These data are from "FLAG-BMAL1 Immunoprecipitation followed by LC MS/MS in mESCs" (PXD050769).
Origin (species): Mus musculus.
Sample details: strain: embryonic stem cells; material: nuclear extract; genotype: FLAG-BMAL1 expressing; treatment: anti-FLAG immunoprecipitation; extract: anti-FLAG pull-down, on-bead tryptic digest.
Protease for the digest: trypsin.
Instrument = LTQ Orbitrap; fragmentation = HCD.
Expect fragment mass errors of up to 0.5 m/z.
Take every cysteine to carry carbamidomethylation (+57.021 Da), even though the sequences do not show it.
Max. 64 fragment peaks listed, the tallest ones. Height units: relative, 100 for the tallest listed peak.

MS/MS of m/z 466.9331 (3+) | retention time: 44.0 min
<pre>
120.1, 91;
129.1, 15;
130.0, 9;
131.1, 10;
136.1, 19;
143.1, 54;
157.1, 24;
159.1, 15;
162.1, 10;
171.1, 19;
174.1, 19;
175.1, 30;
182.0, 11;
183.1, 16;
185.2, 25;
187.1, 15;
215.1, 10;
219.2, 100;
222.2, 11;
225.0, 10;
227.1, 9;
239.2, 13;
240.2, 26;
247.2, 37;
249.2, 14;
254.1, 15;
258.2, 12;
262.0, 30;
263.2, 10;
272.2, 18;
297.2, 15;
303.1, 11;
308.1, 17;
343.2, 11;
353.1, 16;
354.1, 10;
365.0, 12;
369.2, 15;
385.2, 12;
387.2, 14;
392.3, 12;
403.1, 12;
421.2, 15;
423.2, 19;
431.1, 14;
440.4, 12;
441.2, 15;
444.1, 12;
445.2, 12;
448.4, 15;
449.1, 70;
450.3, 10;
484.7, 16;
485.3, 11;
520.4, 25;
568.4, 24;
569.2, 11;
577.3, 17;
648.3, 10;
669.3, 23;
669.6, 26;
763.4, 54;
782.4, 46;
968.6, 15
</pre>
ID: FVLASVLTQHQR, probability 0.99
Monoisotopic mass: 1397.7779 Da
Precursor error: -0.3 ppm
Intensity explained: 39%
Bonds covered: 10 of 11
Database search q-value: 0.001
Source protein: Zinc finger protein 7 (Zfp7, Q3TFZ4)
Observed mass: 1397.777 Da
Order not fixed by the main ion series: F1-V2
Annotation: 120.1 imm F, 157.1 y1-H2O, 175.1 y1, 219.2 a2, 247.2 b2, 303.1 y2, 423.2 y3-NH3, 431.1 b4, 440.4 y3, 441.2 y7 2+, 484.7 y8 2+, 520.4 y9 2+, 568.4 y4, 569.2 y4 M+1, 669.3 y5, 782.4 y6, 968.6 y8